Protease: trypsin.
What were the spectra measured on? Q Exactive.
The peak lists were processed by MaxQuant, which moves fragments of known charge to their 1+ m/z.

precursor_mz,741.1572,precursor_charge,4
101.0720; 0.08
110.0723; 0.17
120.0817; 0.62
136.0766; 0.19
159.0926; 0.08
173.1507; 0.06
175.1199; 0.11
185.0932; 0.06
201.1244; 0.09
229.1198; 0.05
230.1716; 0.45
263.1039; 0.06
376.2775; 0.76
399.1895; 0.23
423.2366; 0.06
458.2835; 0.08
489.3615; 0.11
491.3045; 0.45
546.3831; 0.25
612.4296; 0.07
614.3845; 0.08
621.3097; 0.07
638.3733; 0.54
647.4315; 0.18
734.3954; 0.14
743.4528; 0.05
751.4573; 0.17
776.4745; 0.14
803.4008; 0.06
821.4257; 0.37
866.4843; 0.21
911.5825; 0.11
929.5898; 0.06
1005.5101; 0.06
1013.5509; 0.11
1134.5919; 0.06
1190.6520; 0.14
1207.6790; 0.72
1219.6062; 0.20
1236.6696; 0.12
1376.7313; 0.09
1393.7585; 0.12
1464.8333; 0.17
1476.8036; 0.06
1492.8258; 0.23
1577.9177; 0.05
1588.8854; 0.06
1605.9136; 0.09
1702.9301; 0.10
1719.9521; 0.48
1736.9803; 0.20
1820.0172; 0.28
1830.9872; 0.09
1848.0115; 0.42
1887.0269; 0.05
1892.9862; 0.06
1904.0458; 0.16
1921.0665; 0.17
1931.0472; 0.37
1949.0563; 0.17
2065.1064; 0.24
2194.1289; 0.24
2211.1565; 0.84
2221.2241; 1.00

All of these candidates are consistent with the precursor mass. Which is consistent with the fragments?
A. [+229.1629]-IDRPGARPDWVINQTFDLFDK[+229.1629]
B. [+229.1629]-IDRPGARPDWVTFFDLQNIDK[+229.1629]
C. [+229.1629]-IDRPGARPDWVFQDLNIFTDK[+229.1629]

A, i.e. [+229.1629]-IDRPGARPDWVINQTFDLFDK[+229.1629]. Compare the matched b and y ions: 16 for A, 8 for B and 8 for C.

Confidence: near certain, 99%
Peak assignments: 376.28 [y1+], 491.30 [y2+], 638.37 [y3+], 751.46 [y4+], 866.48 [y5+], 1013.55 [y6+], 458.28 [b2+], 614.38 [b3+], 1207.68 [b9+], 1393.76 [b10+], 1492.83 [b11+], 1605.91 [b12+], 1719.95 [b13+], 1848.01 [b14+], 1949.06 [b15+], 2211.16 [b17+], 1190.65 [b9-NH3+], 1376.73 [b10-NH3+], 1588.89 [b12-NH3+], 1702.93 [b13-NH3+], 1830.99 [b14-NH3+], 1931.05 [b15-H2O+], 1464.83 [a11+], 1577.92 [a12+], 1820.02 [a14+], 1921.07 [a15+], 201.12 [int(DL-CO)], 229.12 [int(DL)], 263.10 [int(FD)], 101.07 [Imm-Q], 120.08 [Imm-F], 159.09 [Imm-W], 230.17 [cleaved tag]